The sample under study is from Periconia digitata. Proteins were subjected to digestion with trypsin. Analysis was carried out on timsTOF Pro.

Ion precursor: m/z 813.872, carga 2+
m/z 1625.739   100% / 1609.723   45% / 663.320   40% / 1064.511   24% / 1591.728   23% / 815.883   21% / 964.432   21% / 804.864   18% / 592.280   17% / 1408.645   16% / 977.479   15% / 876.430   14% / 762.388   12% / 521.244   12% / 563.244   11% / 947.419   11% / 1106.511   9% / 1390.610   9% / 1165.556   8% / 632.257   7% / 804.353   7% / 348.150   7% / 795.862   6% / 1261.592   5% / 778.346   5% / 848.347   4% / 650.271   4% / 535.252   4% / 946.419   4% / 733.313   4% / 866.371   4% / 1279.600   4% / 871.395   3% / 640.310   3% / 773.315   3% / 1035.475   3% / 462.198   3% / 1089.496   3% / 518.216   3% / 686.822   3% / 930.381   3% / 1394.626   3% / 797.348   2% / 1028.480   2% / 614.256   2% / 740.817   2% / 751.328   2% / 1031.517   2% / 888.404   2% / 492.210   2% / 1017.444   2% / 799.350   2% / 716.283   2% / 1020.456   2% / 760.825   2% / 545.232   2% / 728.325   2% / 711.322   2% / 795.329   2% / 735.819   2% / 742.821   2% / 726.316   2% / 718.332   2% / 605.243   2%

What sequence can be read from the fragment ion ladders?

The 2+ precursor at m/z 813.872 corresponds to a neutral mass of 1625.729 Da.

Series: y; read from: C-terminus; start: water plus a proton (19.018):
y 521.244: +502.226 = a gap, not read here
y 592.280: +71.036 = A
y 663.320: +71.040 = A
y 762.388: +99.068 = V
y 876.430: +114.042 = N
y 977.479: +101.049 = T
y 1064.511: +87.032 = S
y 1165.556: +101.045 = T
y 1279.600: +114.044 = N
y 1408.645: +129.045 = E
From the final y ion to the whole peptide (MH+): 218.09 = a gap, perhaps A + F, or A + M(+15.99), or M + S

Reading the b ions from the N-terminus, with a proton (1.007) as the start:
b 348.150: +347.143 = a gap, not read here
b 462.198: +114.048 = N
b 563.244: +101.046 = T
b 650.271: +87.027 = S
b 751.328: +101.057 = T
b 964.432: +213.104 = a gap, perhaps G + R, or N + V
b 1035.475: +71.043 = A
b 1106.511: +71.036 = A
Whole peptide (MH+, less water) minus the last b ion: 502.22 = a gap, not read here

Reading, N- to C-terminus: [gap 218.09]ENTSTNVAA[gap 502.226] (unresolved stretches are given as masses).

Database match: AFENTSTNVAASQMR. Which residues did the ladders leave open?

218.09 Da is AF, whose residues add up to 218.106.
502.226 Da is SQMR, whose residues add up to 502.232.
Total: 1625.747 Da calculated, 1625.729 Da from the precursor.

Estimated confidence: confident, 99%
Ions assigned: 521.244: y4, 592.280: y5, 663.320: y6, 762.388: y7, 876.430: y8, 977.479: y9, 1064.511: y10, 1165.556: y11, 1279.600: y12, 640.310: y12 2+, 1408.645: y13, 348.150: b3, 462.198: b4, 563.244: b5, 650.271: b6, 751.328: b7, 964.432: b9, 1035.475: b10, 1106.511: b11, 1261.592: y12-H2O, 545.232: b5-H2O, 632.257: b6-H2O, 733.313: b7-H2O, 848.347: b8-NH3, 946.419: b9-H2O, 947.419: b9-NH3, 535.252: a5, 804.864: parent-H2O 2+, 492.210: FENT internal